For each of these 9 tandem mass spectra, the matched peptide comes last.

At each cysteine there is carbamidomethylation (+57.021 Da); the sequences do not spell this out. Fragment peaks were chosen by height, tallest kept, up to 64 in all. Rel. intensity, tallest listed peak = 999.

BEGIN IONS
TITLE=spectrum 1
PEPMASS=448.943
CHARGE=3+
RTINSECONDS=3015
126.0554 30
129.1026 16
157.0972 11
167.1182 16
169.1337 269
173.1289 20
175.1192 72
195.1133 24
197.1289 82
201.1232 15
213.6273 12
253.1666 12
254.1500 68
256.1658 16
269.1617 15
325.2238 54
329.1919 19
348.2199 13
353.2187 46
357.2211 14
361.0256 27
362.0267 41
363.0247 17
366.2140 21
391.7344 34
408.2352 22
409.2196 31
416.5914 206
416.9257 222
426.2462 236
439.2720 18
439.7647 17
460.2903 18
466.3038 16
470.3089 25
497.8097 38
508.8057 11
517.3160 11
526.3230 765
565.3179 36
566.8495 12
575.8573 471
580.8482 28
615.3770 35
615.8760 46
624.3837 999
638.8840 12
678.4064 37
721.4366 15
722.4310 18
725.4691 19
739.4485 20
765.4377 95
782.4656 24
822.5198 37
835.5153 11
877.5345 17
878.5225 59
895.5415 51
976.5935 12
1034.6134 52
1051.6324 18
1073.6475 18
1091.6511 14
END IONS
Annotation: 624.3837 y12^2, 526.3230 y10^2, 575.8573 y11^2, 169.1337 internal-PV-CO, 426.2462 y4, 416.9257 y12^3 13C, 416.5914 y12^3, 765.4377 y7-NH3, 197.1289 internal-PV, 175.1192 y1, 254.1500 internal-PVG, 878.5225 y8-NH3, 1034.6134 y10-NH3, 895.5415 y8, 353.2187 internal-PVGV, 615.8760 y12-NH3^2, 497.8097 y9^2, 678.4064 y6-NH3, 565.3179 y5-NH3, 615.3770 y12-H2O^2, 391.7344 y7^2, 409.2196 y4-NH3, 470.3089 internal-LSLR, 782.4656 y7, 195.1133 b2, 408.2352 y4-H2O, 173.1289 internal-LS-CO, 329.1919 y3, 439.2720 y8-H2O^2, 460.2903 b9^2, 1051.6324 y10, 877.5345 y8-H2O, 439.7647 y8-NH3^2, 129.1026 internal-VG-CO, 466.3038 internal-PVGVL, 256.1658 internal-VGV, 167.1182 a2, 201.1232 internal-LS, 348.2199 y6^2, 566.8495 y11-H2O^2, 213.6273 y4^2, 517.3160 y10-H2O^2, 157.0972 internal-VG
Interpretation: PPVGVLSLRPPGR (firm)
Modified residues: none
Chemical formula: C61H105N19O15
Bond coverage: 10 of 12
Order not shown by the fragments: L8-R9, P11-G12

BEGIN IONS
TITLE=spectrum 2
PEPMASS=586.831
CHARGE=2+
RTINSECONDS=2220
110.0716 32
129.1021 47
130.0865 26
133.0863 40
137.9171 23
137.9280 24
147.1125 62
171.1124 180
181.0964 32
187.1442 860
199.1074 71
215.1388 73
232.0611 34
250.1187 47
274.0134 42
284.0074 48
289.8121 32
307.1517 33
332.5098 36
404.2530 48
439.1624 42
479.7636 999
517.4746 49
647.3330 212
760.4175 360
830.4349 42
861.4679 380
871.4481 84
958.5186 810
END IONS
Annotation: 479.7636 y9^2, 187.1442 a2, 958.5186 y9, 861.4679 y8, 760.4175 y7, 647.3330 y6, 171.1124 internal-PT-CO, 215.1388 b2, 199.1074 internal-PT, 147.1125 y1, 404.2530 y4, 129.1021 y1-H2O, 181.0964 internal-PT-H2O, 130.0865 y1-NH3
Interpretation: TIPTLNEGTVK (good)
Modified residues: none
Chemical formula: C51H89N13O18
Bond coverage: 6 of 10
Order not shown by the fragments: T1-I2, N6-E7, G8-V10

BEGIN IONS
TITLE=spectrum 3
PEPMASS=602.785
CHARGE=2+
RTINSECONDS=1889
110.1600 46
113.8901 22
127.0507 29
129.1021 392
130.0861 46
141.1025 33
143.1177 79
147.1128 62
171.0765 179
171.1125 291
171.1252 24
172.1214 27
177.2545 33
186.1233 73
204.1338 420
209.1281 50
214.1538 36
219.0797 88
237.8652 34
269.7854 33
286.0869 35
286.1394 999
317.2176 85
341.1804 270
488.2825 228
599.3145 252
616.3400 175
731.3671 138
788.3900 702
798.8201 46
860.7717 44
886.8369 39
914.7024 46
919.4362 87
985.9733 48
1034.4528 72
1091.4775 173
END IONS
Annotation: 286.1394 b3, 788.3900 y8, 204.1338 y2, 129.1021 y1-H2O, 171.1125 b2, 599.3145 y6-NH3, 488.2825 y5, 616.3400 y6, 1091.4775 y11, 731.3671 y7, 919.4362 y9, 317.2176 y3, 143.1177 a2, 186.1233 y2-H2O, 1034.4528 y10, 147.1128 y1, 130.0861 y1-NH3
Interpretation: LGDMGDQGNIGK (firm)
Modified residues: none
Chemical formula: C48H81N15O19S
Bond coverage: 10 of 11
Order not shown by the fragments: G8-N9

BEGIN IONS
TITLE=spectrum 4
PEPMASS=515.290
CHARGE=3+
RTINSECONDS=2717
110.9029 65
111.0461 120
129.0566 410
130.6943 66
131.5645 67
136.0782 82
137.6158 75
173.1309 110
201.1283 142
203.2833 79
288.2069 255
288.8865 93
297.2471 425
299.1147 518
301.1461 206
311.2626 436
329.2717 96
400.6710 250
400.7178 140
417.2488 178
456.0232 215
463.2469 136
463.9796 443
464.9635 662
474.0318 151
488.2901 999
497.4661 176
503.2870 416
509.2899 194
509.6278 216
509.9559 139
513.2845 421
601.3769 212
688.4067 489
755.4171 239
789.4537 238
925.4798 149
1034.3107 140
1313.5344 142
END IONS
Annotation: 488.2901 y4, 688.4067 y6, 513.2845 b4, 288.2069 y2, 755.4171 b6, 789.4537 y7, 509.6278 precursor-H2O^3 13C, 601.3769 y5, 509.2899 precursor-H2O^3, 417.2488 y3, 925.4798 b8-H2O, 463.2469 b8-H2O^2
Interpretation: RVQELETSLAELR (firm)
Modified residues: none
Chemical formula: C65H114N20O23
Bond coverage: 7 of 12
Order not shown by the fragments: R1-E4, L5-E6, L12-R13

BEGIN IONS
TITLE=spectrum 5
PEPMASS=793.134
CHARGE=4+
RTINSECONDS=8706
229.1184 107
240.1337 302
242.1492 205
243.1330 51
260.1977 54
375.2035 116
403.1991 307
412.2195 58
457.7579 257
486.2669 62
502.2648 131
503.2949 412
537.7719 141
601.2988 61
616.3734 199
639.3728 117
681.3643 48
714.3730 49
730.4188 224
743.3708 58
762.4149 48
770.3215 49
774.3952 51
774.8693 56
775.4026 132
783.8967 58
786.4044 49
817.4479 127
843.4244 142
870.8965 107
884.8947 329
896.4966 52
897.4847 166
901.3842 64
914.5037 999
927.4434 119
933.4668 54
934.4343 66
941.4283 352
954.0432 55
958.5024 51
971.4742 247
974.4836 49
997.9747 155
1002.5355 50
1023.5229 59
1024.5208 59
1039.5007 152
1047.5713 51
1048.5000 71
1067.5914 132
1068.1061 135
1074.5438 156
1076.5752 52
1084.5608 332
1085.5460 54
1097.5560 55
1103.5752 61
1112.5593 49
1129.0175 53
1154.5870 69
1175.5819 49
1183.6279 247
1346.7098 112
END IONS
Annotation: 914.5037 y9, 503.2949 y5, 941.4283 b15^2, 884.8947 b14^2, 457.7579 y9^2, 730.4188 y7, 616.3734 y6, 897.4847 y9-NH3, 1074.5438 y10, 997.9747 b16^2, 1039.5007 b17-H2O^2, 537.7719 y10^2, 817.4479 y8, 1048.5000 b17^2, 901.3842 b7, 486.2669 y5-NH3, 412.2195 internal-PSNL, 896.4966 y9-H2O, 774.3952 y14-NH3^2, 1175.5819 y11, 770.3215 b6
Interpretation: SKDYEFMWNPHLGYILTCPSNLGTGLR (good)
Modified residues: only the fixed ones
Chemical formula: C143H213N37O41S2
Bond coverage: 11 of 26
Order not shown by the fragments: S1-F6, W8-Y14, G23-R27

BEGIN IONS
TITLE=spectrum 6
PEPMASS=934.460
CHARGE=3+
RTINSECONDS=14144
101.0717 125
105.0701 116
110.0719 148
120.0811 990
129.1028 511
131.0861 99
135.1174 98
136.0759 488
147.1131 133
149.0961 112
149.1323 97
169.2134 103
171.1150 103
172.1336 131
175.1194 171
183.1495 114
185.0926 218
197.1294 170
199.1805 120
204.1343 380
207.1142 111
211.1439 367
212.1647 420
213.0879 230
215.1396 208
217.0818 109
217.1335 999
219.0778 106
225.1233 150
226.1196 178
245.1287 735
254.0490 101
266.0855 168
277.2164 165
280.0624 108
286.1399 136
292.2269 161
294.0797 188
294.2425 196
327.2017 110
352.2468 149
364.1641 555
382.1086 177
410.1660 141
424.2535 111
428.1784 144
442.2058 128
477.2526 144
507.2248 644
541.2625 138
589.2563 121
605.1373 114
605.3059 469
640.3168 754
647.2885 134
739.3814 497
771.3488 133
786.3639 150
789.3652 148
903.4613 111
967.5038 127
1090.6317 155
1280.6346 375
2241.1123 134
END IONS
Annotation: 120.0811 imm F, 640.3168 y5, 507.2248 internal-PFFD, 364.1641 y3, 129.1028 y1-H2O, 739.3814 y6, 136.0759 imm Y, 204.1343 y2, 1280.6346 y11, 215.1396 a2, 225.1233 b2-H2O, 789.3652 b8, 477.2526 y4, 771.3488 b8-H2O, 147.1131 y1, 967.5038 y8
Interpretation: ELDTSSGVLLPFFDPDTN[+0.9840]IVYLCGK (good)
Modified residues: deamidation on N18
Chemical formula: C127H193N27O42S
Bond coverage: 9 of 24
Order not shown by the fragments: E1-V8, L9-D14, P15-T17, N18-I19

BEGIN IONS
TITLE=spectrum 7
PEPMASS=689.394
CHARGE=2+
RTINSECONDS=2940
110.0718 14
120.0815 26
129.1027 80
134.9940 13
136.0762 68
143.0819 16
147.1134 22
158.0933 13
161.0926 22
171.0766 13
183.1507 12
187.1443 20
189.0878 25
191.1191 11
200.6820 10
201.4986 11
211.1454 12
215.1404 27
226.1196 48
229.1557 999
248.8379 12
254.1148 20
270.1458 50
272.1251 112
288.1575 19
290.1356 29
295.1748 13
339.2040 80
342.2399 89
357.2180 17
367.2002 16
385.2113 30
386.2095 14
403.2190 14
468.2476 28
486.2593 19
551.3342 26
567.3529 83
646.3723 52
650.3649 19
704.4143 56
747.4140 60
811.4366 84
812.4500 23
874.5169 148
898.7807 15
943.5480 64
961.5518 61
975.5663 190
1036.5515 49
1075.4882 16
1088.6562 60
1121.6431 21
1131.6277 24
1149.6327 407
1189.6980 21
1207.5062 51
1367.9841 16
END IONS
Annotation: 229.1557 y2, 1149.6327 b11, 975.5663 y9, 874.5169 y8, 272.1251 b3-H2O, 342.2399 y3, 811.4366 b8, 567.3529 y5, 339.2040 internal-PQL, 1088.6562 y10, 704.4143 y6, 1036.5515 b10, 226.1196 internal-PQ, 385.2113 b4-H2O, 290.1356 b3, 215.1404 internal-TL, 189.0878 b2, 1131.6277 b11-H2O, 161.0926 a2, 1121.6431 a11, 1189.6980 y11, 187.1443 internal-TL-CO, 486.2593 b5-H2O, 403.2190 b4, 110.0718 imm H, 171.0766 b2-H2O, 211.1454 y2-H2O
Interpretation: TSTLTGLHPQLPL (firm)
Modified residues: none
Chemical formula: C62H104N16O19
Bond coverage: 8 of 12
Order not shown by the fragments: T1-S2, G6-L7, P9-Q10, P12-L13

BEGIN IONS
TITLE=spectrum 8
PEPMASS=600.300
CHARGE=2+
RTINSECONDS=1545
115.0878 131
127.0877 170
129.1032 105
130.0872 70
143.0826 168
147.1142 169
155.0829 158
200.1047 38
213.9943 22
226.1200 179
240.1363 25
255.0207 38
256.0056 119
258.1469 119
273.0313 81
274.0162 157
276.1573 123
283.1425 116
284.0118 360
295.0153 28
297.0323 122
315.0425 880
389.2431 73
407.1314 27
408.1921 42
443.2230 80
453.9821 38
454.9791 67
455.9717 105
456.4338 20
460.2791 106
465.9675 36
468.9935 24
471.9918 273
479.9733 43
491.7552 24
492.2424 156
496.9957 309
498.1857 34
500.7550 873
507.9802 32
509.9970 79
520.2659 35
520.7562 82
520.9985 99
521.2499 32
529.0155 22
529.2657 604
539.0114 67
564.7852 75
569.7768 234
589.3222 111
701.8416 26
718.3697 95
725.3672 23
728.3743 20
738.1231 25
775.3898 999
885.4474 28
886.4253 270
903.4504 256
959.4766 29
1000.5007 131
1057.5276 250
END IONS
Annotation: 775.3898 y7, 500.7550 y9^2, 529.2657 y10^2, 886.4253 y8-NH3, 903.4504 y8, 1057.5276 y10, 226.1200 internal-PQ, 127.0877 internal-GP-CO, 147.1142 y1, 143.0826 b2, 155.0829 internal-GP, 492.2424 y9-NH3^2, 115.0878 a2, 1000.5007 y9, 276.1573 y2, 258.1469 y2-H2O, 283.1425 internal-GPQ, 589.3222 y5, 460.2791 y4, 129.1032 y1-H2O, 718.3697 y6, 520.7562 y10-NH3^2, 443.2230 y8-H2O^2, 564.7852 y11^2, 389.2431 y3, 130.0872 y1-NH3, 408.1921 b5-NH3, 200.1047 b3, 520.2659 y10-H2O^2, 491.7552 y9-H2O^2
Interpretation: AAGPQGEEALEK (good)
Modified residues: none
Chemical formula: C50H82N14O20
Bond coverage: 11 of 11
Order not shown by the fragments: none

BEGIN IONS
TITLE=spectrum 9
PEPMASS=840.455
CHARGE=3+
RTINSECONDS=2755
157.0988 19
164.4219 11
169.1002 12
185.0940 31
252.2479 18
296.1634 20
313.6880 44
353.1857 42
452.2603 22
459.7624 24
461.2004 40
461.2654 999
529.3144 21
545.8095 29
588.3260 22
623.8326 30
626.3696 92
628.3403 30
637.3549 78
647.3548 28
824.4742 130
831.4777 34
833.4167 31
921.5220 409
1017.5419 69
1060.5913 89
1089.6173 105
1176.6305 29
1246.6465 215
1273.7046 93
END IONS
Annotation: 461.2654 y9^2, 921.5220 y9, 1246.6465 b13, 824.4742 y8, 1089.6173 y11, 1273.7046 y13, 626.3696 y6, 637.3549 y13^2, 1017.5419 b10, 313.6880 y6^2, 353.1857 internal-APSP, 833.4167 b8, 185.0940 internal-PS, 623.8326 b13^2, 628.3403 y13-H2O^2, 1176.6305 y12, 647.3548 internal-PGLEHL, 452.2603 y9-H2O^2, 529.3144 y5, 296.1634 internal-PPT, 157.0988 internal-PS-CO, 169.1002 internal-AP
Interpretation: ADPGLEHLLASAAPSPAPPTPPGSLR (good)
Modified residues: none
Chemical formula: C112H179N31O35
Bond coverage: 9 of 25
Order not shown by the fragments: A1-L8, L9-A10, S11-A13, P16-A17, P19-T20, P22-R26

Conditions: The biological source of the sample is Homo sapiens. The method of fragmentation was HCD.